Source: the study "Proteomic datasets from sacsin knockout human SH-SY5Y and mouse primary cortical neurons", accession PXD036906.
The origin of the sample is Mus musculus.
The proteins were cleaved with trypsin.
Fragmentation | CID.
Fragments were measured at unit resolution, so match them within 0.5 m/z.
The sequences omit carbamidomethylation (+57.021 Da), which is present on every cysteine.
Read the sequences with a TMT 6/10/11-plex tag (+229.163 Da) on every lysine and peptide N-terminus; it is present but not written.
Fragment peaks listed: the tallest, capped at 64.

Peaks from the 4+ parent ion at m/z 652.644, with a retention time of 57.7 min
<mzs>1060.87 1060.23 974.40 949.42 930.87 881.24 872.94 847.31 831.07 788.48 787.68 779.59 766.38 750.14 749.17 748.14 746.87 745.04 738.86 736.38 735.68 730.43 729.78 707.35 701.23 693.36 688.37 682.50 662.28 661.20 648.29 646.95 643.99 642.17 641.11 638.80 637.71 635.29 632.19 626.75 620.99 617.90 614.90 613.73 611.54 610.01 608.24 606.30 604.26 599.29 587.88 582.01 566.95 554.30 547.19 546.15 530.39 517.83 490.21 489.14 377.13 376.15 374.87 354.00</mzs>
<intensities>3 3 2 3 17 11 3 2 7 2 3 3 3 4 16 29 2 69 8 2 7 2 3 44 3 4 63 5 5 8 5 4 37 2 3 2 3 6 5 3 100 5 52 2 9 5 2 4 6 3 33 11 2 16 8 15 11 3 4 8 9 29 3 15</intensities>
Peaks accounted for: 376.15: y1, 489.14: y2, 546.15: y3, 661.20: y4, 748.14: y5, 847.31: y6, 881.24: b9++, 587.88: b9+++, 930.87: b10++, 620.99: b10+++, 688.37: b12+++, 707.35: b13+++, 745.04: b14+++, 377.13: y1 13C, 749.17: y5 13C
Likeliest peptide: KKDPEVFQTVSDGLK
ID confidence: 0.99
Elemental formula: C107[13C]16H203N23[15N]4O33
Theoretical neutral mass: 2606.5455 Da
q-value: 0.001
Neutral mass: 2606.547 Da